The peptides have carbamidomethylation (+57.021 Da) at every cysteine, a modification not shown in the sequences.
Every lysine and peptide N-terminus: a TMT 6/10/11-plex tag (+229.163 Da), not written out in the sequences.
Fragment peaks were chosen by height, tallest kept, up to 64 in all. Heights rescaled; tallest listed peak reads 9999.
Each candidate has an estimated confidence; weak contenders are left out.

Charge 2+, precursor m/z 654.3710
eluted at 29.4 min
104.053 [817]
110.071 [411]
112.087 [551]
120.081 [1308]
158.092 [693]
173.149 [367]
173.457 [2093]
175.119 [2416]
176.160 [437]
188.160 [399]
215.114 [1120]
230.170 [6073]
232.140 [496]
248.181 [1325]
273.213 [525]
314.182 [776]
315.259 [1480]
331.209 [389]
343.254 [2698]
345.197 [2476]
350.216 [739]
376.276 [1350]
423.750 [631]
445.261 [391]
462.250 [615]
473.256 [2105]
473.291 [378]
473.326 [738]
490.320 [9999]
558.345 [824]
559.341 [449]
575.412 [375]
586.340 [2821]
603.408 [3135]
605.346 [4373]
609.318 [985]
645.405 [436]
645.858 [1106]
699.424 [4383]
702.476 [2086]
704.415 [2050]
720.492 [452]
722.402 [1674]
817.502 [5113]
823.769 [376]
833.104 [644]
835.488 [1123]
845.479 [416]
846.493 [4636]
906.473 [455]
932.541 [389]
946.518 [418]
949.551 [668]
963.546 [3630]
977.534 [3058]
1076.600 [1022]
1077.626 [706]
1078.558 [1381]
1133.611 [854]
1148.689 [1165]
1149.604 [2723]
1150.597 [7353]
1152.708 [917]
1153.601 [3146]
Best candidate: DQIIFMVGR
Confidence: 99%
Close rivals: none in contention
Molecular formula: C56[13C]4H99N14[15N]O15S
Calculated mass: 1306.7270 Da
Share of listed intensity explained: 42%
Bond coverage: 8 of 8
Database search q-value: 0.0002
Order taken from the database: none
Peak assignments:
  175.119 y1
  232.140 y2
  331.209 y3
  462.250 y4
  609.318 y5
  722.402 y6
  835.488 y7
  963.546 y8
  345.197 b1
  473.256 b2
  586.340 b3
  699.424 b4
  846.493 b5
  977.534 b6
  1076.600 b7
  158.092 y1-17
  215.114 y2-17
  314.182 y3-17
  946.518 y8-17
  445.261 a2
  558.345 a3
  645.858 precursor-17^2
  104.053 imm. M
  112.087 imm. R-17
  120.081 imm. F
  230.170 cleaved tag

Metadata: Organism(s): Homo sapiens. Recorded for this sample: material: sperm from semen; clinical group: normal. Peptides were produced with trypsin as the protease. Instrument = Orbitrap Fusion; fragmentation = HCD.